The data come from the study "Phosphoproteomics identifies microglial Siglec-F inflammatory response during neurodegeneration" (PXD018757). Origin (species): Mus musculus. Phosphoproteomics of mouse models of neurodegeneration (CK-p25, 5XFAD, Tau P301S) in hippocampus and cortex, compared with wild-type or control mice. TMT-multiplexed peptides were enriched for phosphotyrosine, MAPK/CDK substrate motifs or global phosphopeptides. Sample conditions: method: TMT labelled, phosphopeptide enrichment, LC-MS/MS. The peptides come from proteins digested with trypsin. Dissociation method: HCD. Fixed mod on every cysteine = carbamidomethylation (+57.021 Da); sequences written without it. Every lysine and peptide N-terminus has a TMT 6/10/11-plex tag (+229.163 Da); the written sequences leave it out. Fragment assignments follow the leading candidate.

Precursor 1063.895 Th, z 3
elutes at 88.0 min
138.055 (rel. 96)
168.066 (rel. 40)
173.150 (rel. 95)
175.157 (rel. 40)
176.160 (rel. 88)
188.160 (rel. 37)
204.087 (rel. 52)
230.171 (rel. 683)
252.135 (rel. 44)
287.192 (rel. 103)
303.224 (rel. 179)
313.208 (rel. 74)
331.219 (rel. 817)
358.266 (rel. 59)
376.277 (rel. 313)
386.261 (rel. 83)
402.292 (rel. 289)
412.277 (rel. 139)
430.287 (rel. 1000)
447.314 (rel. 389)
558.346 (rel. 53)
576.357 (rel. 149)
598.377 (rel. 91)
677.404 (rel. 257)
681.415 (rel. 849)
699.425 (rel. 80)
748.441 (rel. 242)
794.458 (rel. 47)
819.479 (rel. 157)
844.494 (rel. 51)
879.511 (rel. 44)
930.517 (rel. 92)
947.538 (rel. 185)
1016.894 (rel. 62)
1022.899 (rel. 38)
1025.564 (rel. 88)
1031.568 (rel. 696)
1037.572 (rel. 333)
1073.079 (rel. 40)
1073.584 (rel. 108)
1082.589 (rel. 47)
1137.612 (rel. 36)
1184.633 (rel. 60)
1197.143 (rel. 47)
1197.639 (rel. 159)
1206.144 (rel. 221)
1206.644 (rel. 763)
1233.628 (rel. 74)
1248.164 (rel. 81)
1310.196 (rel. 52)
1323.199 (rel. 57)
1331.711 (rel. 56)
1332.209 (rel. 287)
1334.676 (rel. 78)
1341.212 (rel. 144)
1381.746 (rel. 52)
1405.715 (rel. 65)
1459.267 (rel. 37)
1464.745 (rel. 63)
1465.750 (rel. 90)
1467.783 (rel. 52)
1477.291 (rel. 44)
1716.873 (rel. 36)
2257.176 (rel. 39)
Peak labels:
376.277 → y1 +K
447.314 → y2 +A
576.357 → y3 +E
677.404 → y4 +T
748.441 → y5 +A
819.479 → y6 +A
947.538 → y7 +Q
1233.628 → y10 +GND
1334.676 → y11 +T
1405.715 → y12 +A
331.219 → b1 +T
430.287 → b2 +V
598.377 → b4 +PA
699.425 → b5 +T
358.266 → y1-H2O
558.346 → y3-H2O
930.517 → y7-NH3
1197.143 → y22-H3PO4²⁺
1331.711 → y25-H3PO4²⁺
412.277 → b2-H2O
681.415 → b5-H2O
794.458 → b14-H3PO4²⁺
879.511 → b16-H3PO4²⁺
1073.079 → b20-H3PO4²⁺
1323.199 → b25-H3PO4²⁺
303.224 → a1
402.292 → a2
230.171 → tag ion
Likeliest peptide: TVPATPPRTGS(+79.97)PLTVATGNDQAATEAK [0.60] / TVPATPPRTGSPLT(+79.97)VATGNDQAATEAK [0.20] / TVPAT(+79.97)PPRTGSPLTVATGNDQAATEAK [0.15] / TVPATPPRT(+79.97)GSPLTVATGNDQAATEAK [0.05]
The doubt is over which residue is modified.
Taxon: Mus musculus | Neutral mass: 3188.663 Da